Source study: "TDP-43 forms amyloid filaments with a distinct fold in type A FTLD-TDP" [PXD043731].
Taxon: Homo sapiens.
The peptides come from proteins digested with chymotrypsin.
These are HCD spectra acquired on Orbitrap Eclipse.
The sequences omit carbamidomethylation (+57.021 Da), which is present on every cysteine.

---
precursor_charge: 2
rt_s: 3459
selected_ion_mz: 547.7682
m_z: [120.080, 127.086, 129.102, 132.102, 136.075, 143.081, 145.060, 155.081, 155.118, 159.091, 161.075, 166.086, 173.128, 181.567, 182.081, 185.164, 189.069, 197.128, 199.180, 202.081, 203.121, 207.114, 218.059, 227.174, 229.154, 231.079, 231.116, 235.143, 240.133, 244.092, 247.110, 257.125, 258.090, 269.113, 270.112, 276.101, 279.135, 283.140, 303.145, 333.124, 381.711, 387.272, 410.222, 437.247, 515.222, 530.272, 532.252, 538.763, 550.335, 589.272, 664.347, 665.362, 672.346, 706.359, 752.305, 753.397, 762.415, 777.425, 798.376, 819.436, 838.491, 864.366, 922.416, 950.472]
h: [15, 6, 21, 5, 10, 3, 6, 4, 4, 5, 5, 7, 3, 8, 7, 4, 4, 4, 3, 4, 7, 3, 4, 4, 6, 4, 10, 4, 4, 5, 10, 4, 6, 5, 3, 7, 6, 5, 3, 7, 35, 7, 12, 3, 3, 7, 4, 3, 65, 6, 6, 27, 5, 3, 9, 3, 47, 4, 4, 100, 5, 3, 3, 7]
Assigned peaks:
- 132.102: y(1)
- 387.272: y(3)
- 550.335: y(4)
- 665.362: y(5)
- 762.415: y(6)
- 381.711: y(6)²⁺
- 819.436: y(7)
- 410.222: y(7)²⁺
- 950.472: y(8)
- 145.060: b(2)
- 276.101: b(3)
- 333.124: b(4)
- 864.366: b(8)
- 258.090: b(3)-H2O
- 538.763: precursor-H2O²⁺
- 127.086: internal-GP-CO
- 155.081: internal-GP
- 161.075: internal-GM-CO
- 189.069: internal-GM
- 532.252: internal-PDYR
- 136.075: immonium Y
Ranked matches: {"SGMGPDYRVL": 0.99}
PTMs: none
Calculated monoisotopic mass: 1093.5226 Da
Precursor mass error: -0.7 ppm
Share of listed intensity explained: 61%
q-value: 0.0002
Protein: Proteasome subunit alpha type-2 (PSMA2, P25787)
Residues: 77-86
Protein's organism: Homo sapiens